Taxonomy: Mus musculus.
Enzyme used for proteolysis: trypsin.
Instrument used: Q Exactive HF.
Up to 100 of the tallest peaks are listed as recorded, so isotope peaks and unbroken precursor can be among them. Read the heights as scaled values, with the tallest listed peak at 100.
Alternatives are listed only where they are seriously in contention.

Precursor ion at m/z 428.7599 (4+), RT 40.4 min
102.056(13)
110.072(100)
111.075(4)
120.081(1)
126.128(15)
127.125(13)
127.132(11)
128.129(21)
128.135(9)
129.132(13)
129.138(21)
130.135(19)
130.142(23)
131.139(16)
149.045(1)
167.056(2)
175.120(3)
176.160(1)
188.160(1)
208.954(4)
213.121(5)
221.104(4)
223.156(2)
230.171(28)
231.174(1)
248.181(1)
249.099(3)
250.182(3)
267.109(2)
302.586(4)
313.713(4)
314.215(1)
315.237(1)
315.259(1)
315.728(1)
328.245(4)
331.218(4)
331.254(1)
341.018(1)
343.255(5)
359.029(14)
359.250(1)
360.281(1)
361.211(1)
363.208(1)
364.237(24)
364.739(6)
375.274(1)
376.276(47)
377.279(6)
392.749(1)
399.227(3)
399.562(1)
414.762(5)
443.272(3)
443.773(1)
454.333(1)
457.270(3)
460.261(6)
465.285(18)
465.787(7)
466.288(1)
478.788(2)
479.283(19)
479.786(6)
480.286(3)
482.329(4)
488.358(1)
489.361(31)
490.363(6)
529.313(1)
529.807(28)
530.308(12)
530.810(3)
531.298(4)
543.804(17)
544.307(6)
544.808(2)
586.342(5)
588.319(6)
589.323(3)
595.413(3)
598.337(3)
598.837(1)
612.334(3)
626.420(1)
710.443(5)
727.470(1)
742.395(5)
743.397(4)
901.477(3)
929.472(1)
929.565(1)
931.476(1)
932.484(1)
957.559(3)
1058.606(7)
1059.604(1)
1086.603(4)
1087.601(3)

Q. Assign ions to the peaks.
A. imm E (102.056) | imm H (110.072) | imm H 13C (111.075) | reporter ion (126.128) | reporter ion (127.125) | reporter ion (127.132) | reporter ion (128.129) | reporter ion (128.135) | reporter ion (129.132) | reporter ion (129.138) | reporter ion (130.135) | reporter ion (130.142) | reporter ion (131.139) | whole tag (230.171) | whole tag 13C (231.174) | EH-H2O internal (249.099) | b2^2 (250.182) | EH internal (267.109) | y3^2 (313.713) | y3^2 13C (314.215) | a1 (315.259) | b1 (343.255) | y1-NH3 (359.250) | b4^2 (364.237) | b4^2 13C (364.739) | y1 (376.276) | y1 13C (377.279) | b5^2 (414.762) | b6^2 (479.283) | b6^2 13C (479.786) | b6^2 13C2 (480.286) | b2-NH3 (482.329) | y2 (489.361) | y2 13C (490.363) | b7^2 (543.804) | b7^2 13C (544.307) | b7^2 13C2 (544.808) | b3-NH3 (595.413) | y8-H2O^2 (598.337) | y8-H2O^2 13C (598.837) | b8^2 (612.334) | y3 (626.420) | b4-NH3 (710.443) | b4 (727.470) | a6 (929.565) | b6 (957.559) | a7 (1058.606) | a7 13C (1059.604) | b7 (1086.603) | b7 13C (1087.601)

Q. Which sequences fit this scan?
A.
  [+229.1629]-IRLDTEEHLK[+229.1629] (confidence 99%)

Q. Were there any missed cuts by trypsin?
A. Number missed: 1, directly after R2.